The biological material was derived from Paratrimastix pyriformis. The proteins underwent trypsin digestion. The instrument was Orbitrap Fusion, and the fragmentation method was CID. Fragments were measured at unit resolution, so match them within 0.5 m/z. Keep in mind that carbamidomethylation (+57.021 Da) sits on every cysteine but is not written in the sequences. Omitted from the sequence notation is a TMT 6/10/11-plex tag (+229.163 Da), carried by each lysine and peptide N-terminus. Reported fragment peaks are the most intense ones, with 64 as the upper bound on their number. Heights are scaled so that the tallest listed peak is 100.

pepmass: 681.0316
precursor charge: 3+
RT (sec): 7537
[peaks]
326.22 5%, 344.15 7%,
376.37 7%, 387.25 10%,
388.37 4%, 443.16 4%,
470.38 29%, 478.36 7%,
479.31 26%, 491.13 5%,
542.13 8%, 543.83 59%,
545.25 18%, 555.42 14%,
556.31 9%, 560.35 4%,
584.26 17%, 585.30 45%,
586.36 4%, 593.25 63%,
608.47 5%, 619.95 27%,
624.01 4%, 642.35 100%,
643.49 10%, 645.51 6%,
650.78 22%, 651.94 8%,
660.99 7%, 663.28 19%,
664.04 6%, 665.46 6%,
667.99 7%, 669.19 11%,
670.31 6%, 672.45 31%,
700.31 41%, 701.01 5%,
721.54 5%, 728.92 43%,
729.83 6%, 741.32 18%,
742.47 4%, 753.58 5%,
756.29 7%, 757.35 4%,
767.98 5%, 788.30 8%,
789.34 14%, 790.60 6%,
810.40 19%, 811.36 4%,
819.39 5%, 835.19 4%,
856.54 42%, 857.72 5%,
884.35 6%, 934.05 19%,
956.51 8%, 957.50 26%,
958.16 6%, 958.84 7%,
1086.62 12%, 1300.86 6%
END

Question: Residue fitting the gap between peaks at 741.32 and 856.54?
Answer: The spacing of 115.22 matches aspartate (D), whose residue mass is 115.03.

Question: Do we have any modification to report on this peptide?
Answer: No.

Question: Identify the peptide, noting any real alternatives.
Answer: {"VDTPPAFEVDVGDPVVR": 0.99}

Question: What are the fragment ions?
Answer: 470.38 -> y4+, 585.30 -> y5+, 741.32 -> y7+, 856.54 -> y8+, 478.36 -> y9++, 545.25 -> b3+, 810.40 -> b6+, 957.50 -> b7+, 479.31 -> b7++, 1086.62 -> b8+, 543.83 -> b8++, 593.25 -> b9++, 650.78 -> b10++, 728.92 -> b12++, 884.35 -> b15++, 934.05 -> b16++, 584.26 -> b9-H2O++, 642.35 -> y6+ or b4+, 700.31 -> y13++ or b11++, 586.36 -> y5+ isotope, 742.47 -> y7+ isotope, 811.36 -> b6+ isotope, 857.72 -> y8+ isotope

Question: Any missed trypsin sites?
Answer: No.